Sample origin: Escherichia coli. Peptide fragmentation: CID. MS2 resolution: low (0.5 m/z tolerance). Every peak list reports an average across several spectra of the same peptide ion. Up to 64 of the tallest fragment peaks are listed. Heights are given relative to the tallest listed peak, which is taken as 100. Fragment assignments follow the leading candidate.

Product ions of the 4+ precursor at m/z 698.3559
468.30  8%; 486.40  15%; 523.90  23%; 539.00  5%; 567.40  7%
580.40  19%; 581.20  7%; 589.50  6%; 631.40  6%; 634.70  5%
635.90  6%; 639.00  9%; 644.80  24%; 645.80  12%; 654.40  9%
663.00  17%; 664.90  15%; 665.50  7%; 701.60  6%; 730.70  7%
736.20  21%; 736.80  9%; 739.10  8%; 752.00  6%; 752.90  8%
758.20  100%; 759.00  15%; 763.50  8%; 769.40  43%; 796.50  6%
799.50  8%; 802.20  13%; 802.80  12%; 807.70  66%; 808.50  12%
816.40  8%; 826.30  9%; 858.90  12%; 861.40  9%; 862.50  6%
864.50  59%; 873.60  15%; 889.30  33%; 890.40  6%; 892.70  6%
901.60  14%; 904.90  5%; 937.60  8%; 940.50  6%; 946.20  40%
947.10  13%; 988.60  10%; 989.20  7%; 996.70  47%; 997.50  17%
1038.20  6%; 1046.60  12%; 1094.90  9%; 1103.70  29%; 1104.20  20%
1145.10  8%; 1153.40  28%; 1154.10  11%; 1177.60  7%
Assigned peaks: 861.40 y7, 1046.60 y9, 523.90 y9++, 644.80 y11++, 701.60 y12++, 758.20 y13++, 807.70 y14++, 889.30 y15++, 946.20 y16++, 996.70 y17++, 664.90 y17+++, 1103.70 y19++, 736.20 y19+++, 1153.40 y20++, 769.40 y20+++, 802.20 y21+++, 486.40 b5, 799.50 b8, 1177.60 b11, 639.00 b12++, 752.00 b14++, 816.40 b15++, 901.60 b17++, 567.40 b6-H2O, 862.50 y7 iso1
What it could be: {"SIDAVVDVTNYVLLELGQPM(ox)HAFDK": "high"}
Explained intensity: 59%
Residues the ladder does not order: S1-A4, D7-V8, P19-K25